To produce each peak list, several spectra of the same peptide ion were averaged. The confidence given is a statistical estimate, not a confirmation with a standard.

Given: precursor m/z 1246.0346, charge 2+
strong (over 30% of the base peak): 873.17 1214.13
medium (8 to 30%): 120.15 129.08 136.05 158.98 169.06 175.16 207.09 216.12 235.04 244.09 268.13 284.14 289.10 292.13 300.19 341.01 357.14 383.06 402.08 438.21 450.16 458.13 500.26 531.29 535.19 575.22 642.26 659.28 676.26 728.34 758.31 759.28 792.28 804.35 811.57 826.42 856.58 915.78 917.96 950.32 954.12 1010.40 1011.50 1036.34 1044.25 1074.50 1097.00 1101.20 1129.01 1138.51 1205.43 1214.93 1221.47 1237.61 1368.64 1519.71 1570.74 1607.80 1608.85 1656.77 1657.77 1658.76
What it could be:
1. SFGWDTYDSFM(+15.99)QHDVQELNR - very high, 99%
Formula: C109H151N29O37S
Explained intensity: 37%
Ions assigned: 120.15 [Imm-F] | 136.05 [Imm-Y] | 158.98 [Imm-W] | 175.16 [y1] | 207.09 [a2] | 235.04 [b2] | 289.10 [y2] | 292.13 [b3] | 402.08 [y3] | 450.16 [a4] | 531.29 [y4] | 575.22 [b5-18] | 642.26 [y5-17] | 659.28 [y5] | 676.26 [b6-18] | 758.31 [y6] | 759.28 [y6 iso1] | 873.17 [y7] | 1010.40 [y8] | 1011.50 [y8 iso1] | 1129.01 [y18^2] | 1138.51 [y9] | 1519.71 [y12]

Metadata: organism=Zea mays. Note that fragmentation was by HCD. Expect fragment mass errors of up to 0.5 m/z.